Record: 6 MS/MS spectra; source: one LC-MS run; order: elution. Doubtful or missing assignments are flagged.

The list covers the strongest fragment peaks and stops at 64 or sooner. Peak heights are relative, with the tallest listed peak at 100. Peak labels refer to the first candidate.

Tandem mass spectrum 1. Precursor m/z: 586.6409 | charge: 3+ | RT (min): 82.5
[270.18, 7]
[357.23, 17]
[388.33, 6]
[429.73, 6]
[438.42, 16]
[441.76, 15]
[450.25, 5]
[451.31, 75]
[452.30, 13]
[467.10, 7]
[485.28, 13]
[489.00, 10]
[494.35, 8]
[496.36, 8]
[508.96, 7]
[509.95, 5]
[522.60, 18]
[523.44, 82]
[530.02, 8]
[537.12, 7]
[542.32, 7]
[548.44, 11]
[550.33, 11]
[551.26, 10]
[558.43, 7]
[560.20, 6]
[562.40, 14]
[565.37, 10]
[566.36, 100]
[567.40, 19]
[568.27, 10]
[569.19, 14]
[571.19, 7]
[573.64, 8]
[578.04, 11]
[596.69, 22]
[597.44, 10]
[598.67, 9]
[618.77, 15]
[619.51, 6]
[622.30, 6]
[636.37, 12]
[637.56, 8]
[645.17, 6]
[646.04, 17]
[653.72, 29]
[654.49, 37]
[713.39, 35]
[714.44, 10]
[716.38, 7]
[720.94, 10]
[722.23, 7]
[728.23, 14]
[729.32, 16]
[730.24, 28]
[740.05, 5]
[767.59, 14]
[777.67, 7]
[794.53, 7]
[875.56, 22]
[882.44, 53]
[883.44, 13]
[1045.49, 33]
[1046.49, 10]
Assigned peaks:
451.31 y1 +K[+304.2071]
566.36 y2 +D
713.39 y3 +F
357.23 y3²⁺
496.36 y5²⁺ +DY
636.37 b3 +[+304.2071]-PSF
882.44 b5 +MD
441.76 b5²⁺
1045.49 b6 +Y
523.44 b6²⁺
596.69 b7²⁺ +F
654.49 b8²⁺ +D
429.73 y4-H2O²⁺
452.30 y1 iso1
567.40 y2 iso1
714.44 y3 iso1
883.44 b5 iso1
1046.49 b6 iso1
Peptide call: [+304.2071]-PSFMDYFDK[+304.2071]
Reliability: very high
Monoisotopic mass: 1756.8991 Da | Precursor mass error: +1.0 ppm | Taxon: Homo sapiens

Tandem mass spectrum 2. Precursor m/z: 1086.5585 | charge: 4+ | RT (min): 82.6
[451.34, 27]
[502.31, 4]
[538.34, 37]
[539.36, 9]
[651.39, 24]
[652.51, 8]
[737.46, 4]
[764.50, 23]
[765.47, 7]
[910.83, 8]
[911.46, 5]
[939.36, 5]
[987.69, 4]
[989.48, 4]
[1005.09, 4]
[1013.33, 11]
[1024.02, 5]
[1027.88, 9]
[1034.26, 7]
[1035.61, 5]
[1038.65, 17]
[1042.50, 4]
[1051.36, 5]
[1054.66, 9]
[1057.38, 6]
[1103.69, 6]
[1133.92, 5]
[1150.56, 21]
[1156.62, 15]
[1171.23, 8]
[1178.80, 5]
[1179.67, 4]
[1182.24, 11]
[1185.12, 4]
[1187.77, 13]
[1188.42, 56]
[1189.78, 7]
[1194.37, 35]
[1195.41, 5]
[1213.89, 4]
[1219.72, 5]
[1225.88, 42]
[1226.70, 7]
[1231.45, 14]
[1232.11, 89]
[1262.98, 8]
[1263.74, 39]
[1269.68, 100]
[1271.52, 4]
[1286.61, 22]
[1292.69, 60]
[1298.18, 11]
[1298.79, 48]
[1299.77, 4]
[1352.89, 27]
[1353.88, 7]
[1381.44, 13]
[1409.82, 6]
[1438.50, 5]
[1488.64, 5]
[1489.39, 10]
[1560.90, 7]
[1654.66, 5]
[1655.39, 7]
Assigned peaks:
451.34 y1 +K[+304.2071]
538.34 y2 +S
651.39 y3 +I
764.50 y4 +L
1035.61 y7 +GTL
737.46 b1 +[+304.2071]-K[+304.2071]
910.83 b10²⁺
1013.33 b12²⁺ +GF
1352.89 b18²⁺
1381.44 b19²⁺ +G
1409.82 b20²⁺ +G
1438.50 b21²⁺ +G
1488.64 b22²⁺ +T
1560.90 b24²⁺ +GS
1156.62 b28³⁺
1194.37 b29³⁺ +L
1269.68 b31³⁺ +LI
1298.79 b32³⁺ +S
1286.61 b6-H2O
1038.65 a4
539.36 y2 iso1
652.51 y3 iso1
765.47 y4 iso1
Peptide call: [+304.2071]-K[+304.2071]EAESC[+47.9847]DC[+57.0215]LQGFQLTHSLGGGTGSGMGTLLISK[+304.2071]
Reliability: low
Other possibilities: [+304.2071]-K[+304.2071]EAESC[+47.9847]DC[+57.0215]LQGFQLTHSLGGGTGSGMGTLLLSK[+304.2071] (low)

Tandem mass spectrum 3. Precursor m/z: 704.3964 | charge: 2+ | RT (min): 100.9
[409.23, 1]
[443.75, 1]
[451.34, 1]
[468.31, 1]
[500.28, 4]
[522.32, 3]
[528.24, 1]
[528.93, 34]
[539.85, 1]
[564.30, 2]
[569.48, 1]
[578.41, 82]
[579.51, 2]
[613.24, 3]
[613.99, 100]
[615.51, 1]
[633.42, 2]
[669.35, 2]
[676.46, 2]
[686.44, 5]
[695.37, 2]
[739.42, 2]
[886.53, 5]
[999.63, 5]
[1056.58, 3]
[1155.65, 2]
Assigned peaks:
409.23 y4
522.32 y5 +L
468.31 b1 +[+304.2071]-Y
739.42 b4 +SAL
886.53 b5 +F
999.63 b6 +L
1056.58 b7 +G
1155.65 b8 +V
695.37 parent-H2O²⁺
Peptide call: [+304.2071]-YSALFLGVAY
Reliability: high
Monoisotopic mass: 1406.7770 Da | Precursor mass error: +0.9 ppm | Taxon: Homo sapiens

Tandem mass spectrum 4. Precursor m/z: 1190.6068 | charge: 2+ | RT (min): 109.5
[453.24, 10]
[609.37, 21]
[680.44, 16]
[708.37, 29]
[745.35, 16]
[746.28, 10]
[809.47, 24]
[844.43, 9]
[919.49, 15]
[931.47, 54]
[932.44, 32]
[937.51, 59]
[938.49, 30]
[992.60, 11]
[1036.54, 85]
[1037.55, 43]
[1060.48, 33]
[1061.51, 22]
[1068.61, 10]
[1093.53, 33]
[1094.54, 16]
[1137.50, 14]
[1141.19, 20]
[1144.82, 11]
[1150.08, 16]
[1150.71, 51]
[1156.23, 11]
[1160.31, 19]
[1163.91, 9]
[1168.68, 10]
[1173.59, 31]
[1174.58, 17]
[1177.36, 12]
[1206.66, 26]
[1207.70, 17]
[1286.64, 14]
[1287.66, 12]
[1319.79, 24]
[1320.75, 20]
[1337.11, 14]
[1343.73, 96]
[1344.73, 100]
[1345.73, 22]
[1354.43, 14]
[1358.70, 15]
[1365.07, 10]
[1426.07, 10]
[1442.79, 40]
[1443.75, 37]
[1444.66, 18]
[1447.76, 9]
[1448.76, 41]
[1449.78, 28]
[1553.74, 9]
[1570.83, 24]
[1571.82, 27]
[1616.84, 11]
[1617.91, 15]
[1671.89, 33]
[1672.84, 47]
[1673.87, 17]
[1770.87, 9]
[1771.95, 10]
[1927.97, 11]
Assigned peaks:
453.24 y3 +MFR
745.35 y5 +YE
844.43 y6 +V
931.47 y7 +S
1060.48 y8 +E
1173.59 y9 +L
1286.64 y10 +L
1343.73 y11 +G
1442.79 y12 +V
1570.83 y13 +Q
1671.89 y14 +T
1770.87 y15 +V
609.37 b3 +[+304.2071]-GSC[+57.0215]
708.37 b4 +V
809.47 b5 +T
937.51 b6 +Q
1036.54 b7 +V
1093.53 b8 +G
1206.66 b9 +L
1319.79 b10 +L
1448.76 b11 +E
1553.74 y13-NH3
919.49 b6-H2O
1616.84 b13-H2O
1617.91 b13-NH3
680.44 a4
932.44 y7 iso1
938.49 b6 iso1
1037.55 b7 iso1
1061.51 y8 iso1
1094.54 b8 iso1
1174.58 y9 iso1
1207.70 b9 iso1
1287.66 y10 iso1
1320.75 b10 iso1
1344.73 y11 iso1
1443.75 y12 iso1
1449.78 b11 iso1
1571.82 y13 iso1
1771.95 y15 iso1
Peptide call: [+304.2071]-GSC[+57.0215]VTQVGLLESVYEMFR as its M+1 isotope
Reliability: very high
Monoisotopic mass: 2378.1935 Da | Taxon: Homo sapiens

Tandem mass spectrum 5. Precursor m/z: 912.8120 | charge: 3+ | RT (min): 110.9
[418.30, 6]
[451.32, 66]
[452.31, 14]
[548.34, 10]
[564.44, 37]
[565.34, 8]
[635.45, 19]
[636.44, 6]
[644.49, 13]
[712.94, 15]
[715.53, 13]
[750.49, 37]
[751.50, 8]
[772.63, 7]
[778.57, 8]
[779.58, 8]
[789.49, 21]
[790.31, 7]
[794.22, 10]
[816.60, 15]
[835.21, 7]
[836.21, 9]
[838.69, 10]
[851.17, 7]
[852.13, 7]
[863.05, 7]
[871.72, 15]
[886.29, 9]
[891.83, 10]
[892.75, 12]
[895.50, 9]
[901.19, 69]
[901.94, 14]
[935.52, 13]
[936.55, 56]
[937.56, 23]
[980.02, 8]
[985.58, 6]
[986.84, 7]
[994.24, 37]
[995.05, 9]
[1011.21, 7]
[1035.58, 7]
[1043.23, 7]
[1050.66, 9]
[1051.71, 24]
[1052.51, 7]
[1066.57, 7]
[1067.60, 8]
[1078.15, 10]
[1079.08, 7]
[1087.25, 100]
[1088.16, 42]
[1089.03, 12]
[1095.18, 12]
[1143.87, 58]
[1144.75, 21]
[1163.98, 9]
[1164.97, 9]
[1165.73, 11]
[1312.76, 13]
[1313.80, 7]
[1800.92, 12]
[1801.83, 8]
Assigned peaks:
451.32 y1 +K[+304.2071]
564.44 y2 +L
635.45 y3 +A
750.49 y4 +D
936.55 y5 +W
1035.58 y6 +V
712.94 y9²⁺ +NC[+57.0215]N[+0.9840]
418.30 b1 +[+304.2071]-L
644.49 b3 +LL
715.53 b4 +A
772.63 b5 +G
935.52 b6 +Y
1050.66 b7 +D
1165.73 b8 +D
1312.76 b9 +F
794.22 b11²⁺ +NC[+57.0215]
1800.92 b13 +N[+0.9840]V
901.19 b13²⁺
994.24 b14²⁺ +W
1051.71 b15²⁺ +D
1087.25 b16²⁺ +A
1143.87 b17²⁺ +L
1078.15 b16-H2O²⁺
452.31 y1 iso1
565.34 y2 iso1
636.44 y3 iso1
751.50 y4 iso1
937.56 y5 iso1
1313.80 b9 iso1
Peptide call: [+304.2071]-LLLAGYDDFNC[+57.0215]N[+0.9840]VWDALK[+304.2071]
Reliability: low
Other possibilities: [+304.2071]-LLLAGYDDFN[+0.9840]C[+57.0215]NVWDALK[+304.2071] (low)
Taxon: Homo sapiens

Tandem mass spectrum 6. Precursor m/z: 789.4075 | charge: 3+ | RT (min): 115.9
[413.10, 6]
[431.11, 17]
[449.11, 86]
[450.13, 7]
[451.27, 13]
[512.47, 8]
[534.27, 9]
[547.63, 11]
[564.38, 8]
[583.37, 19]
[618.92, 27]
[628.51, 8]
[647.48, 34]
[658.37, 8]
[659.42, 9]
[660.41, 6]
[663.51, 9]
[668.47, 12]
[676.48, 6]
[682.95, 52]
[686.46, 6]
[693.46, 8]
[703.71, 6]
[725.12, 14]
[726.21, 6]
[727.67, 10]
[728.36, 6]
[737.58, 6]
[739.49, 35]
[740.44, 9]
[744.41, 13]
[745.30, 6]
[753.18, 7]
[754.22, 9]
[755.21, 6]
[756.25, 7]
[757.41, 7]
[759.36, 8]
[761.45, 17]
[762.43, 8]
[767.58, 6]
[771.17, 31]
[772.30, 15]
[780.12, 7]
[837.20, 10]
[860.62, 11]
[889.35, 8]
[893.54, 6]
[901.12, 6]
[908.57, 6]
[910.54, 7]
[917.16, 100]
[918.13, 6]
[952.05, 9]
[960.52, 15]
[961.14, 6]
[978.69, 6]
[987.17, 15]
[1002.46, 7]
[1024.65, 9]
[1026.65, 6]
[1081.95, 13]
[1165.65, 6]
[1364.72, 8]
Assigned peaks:
534.27 y5
761.45 y7 +NL
889.35 y8 +Q
1002.46 y9 +L
1165.65 b8
618.92 b9²⁺ +A
1364.72 b11 +GA
682.95 b11²⁺
739.49 b12²⁺ +L
860.62 b14²⁺ +QN
917.16 b15²⁺ +L
960.52 b16²⁺ +S
1024.65 b18²⁺ +AG
1081.95 b19²⁺ +N
744.41 y7-NH3
987.17 b17-H2O²⁺
647.48 y6 or b10²⁺
663.51 b3-NH3 or y14-H2O²⁺
745.30 y7-NH3 iso1
762.43 y7 iso1
Peptide call: [+304.2071]-NFNTLEAAAGALQNLSAGNW
Reliability: high
Monoisotopic mass: 2365.1987 Da | Precursor mass error: +0.8 ppm | Taxon: Homo sapiens

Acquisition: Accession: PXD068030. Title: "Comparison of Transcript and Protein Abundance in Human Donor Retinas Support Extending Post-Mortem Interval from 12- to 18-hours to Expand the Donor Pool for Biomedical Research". The sample is from Homo sapiens. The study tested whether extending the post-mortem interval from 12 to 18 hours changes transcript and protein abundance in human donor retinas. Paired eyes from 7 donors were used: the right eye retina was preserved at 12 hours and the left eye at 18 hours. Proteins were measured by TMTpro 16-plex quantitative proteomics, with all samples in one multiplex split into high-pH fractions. Sample details: material: retina (macular punch inferior to fovea); mixed in multiplex: post-mortem interval 12 h and 18 h, 7 donors; fraction: high pH fraction 32% acetonitrile. The protease used was trypsin. Spectra were acquired by CID fragmentation; the instrument was Orbitrap Eclipse. Fragments were measured at unit resolution, so match them within 0.5 m/z.